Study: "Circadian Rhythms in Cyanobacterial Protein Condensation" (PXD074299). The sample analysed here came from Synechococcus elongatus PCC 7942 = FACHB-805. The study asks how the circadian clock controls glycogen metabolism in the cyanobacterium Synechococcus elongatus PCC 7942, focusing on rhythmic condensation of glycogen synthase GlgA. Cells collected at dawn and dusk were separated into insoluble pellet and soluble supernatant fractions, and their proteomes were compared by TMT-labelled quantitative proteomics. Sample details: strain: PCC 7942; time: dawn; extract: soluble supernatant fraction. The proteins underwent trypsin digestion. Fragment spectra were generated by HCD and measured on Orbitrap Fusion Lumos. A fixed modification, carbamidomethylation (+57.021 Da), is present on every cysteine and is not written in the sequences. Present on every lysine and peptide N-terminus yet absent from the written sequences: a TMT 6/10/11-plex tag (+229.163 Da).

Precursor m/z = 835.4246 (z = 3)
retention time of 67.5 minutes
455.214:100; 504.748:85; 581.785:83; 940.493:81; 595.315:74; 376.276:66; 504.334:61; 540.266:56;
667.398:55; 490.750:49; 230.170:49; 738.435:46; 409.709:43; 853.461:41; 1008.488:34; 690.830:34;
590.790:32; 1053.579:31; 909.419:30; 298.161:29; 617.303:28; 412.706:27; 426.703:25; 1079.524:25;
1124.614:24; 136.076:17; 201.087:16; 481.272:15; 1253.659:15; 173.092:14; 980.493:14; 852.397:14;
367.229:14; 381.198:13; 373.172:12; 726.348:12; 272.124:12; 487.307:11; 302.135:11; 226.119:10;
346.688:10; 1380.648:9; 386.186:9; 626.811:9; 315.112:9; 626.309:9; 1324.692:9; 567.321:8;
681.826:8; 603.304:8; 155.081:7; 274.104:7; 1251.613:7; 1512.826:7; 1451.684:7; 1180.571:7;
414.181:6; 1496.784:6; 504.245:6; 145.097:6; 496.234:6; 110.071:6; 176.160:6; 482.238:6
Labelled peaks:
  376.276 y_1+ +K
  504.334 y_2+ +Q
  667.398 y_3+ +Y
  738.435 y_4+ +A
  853.461 y_5+ +D
  940.493 y_6+ +S
  1053.579 y_7+ +L
  1124.614 y_8+ +A
  1253.659 y_9+ +E
  1324.692 y_10+ +A
  1496.784 y_12+ +AT
  367.229 b_1+ +H
  481.272 b_2+ +N
  595.315 b_3+ +N
  298.161 b_3++
  346.688 b_4++ +P
  852.397 b_5+ +C
  426.703 b_5++
  909.419 b_6+ +G
  455.214 b_6++
  1008.488 b_7+ +V
  504.748 b_7++
  1079.524 b_8+ +A
  540.266 b_8++
  1180.571 b_9+ +T
  590.790 b_9++
  1251.613 b_10+ +A
  626.309 b_10++
  1380.648 b_11+ +E
  690.830 b_11++
  1451.684 b_12+ +A
  726.348 b_12++
  487.307 y_2-NH3+
  496.234 b_7-NH3++
  581.785 b_9-H2O++
  617.303 b_10-H2O++
  681.826 b_11-H2O++
  567.321 a_3+
  980.493 a_7+
  145.097 AT-CO internal
  155.081 AT-H2O internal
  173.092 AT internal
  201.087 AE internal
  272.124 AEA internal
  274.104 SDA internal
  302.135 TAE internal
  315.112 PCG internal
  373.172 ATAE internal
  414.181 PCGV internal
  110.071 H immonium
  136.076 Y immonium
  230.170 cleaved tag
  626.811 b_10++ iso1
Assignment: HNNPCGVATAEALSDAYQK - 0.99
Explained intensity: 88%
Backbone bonds with an ion: 18 of 18
Source protein: Bifunctional purine biosynthesis protein PurH (purH, Q31R91)
Protein positions: 277-295
Neutral mass: 2503.252 Da
Residues the ladder does not order: none